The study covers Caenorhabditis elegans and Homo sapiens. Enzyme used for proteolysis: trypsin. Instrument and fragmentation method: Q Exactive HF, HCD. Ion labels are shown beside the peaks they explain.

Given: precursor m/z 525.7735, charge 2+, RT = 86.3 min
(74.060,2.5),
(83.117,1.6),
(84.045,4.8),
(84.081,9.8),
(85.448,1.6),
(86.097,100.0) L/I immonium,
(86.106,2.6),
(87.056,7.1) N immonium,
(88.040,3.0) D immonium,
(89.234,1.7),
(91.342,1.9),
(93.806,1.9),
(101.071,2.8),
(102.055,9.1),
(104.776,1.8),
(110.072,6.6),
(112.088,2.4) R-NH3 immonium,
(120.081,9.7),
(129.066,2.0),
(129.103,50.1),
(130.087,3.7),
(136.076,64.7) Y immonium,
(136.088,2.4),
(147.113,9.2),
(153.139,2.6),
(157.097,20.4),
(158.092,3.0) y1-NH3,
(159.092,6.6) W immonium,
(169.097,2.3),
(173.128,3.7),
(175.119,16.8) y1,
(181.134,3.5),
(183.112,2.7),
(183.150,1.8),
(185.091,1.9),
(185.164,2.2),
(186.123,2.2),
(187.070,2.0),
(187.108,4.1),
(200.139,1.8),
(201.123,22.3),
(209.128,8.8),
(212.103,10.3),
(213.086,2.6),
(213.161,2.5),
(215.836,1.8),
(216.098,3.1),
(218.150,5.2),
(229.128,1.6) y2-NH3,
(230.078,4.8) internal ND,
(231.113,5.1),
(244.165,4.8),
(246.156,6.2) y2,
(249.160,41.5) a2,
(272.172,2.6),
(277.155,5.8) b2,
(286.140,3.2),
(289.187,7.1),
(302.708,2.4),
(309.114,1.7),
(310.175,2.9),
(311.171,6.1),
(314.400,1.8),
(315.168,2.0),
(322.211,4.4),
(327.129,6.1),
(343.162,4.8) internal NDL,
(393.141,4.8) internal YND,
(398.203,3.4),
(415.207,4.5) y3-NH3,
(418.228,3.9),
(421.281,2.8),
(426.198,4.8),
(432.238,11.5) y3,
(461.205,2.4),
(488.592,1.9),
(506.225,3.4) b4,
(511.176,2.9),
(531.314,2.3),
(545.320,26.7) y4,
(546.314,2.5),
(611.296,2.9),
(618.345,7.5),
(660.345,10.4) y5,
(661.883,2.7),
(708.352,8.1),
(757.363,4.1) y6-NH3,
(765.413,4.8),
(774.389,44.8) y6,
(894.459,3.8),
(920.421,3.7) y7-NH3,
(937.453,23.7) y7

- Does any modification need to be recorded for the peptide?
  None to report.

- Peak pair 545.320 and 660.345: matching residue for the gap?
  Here the gap is 115.025, a match for aspartate (D) with its residue mass of 115.027.

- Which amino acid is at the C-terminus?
  Residue: arginine (R).

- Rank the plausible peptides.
  IYNDLWAR (prob. 99%)

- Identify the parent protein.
  Troponin I 2 (unc-27, Q9GYF1, Caenorhabditis elegans), residues 98 to 105.

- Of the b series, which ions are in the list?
  b2 and b4.

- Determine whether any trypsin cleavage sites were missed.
  It has none.

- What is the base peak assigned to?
  m/z: 86.097 | Ion: L/I immonium | Description: the immonium ion of leucine or isoleucine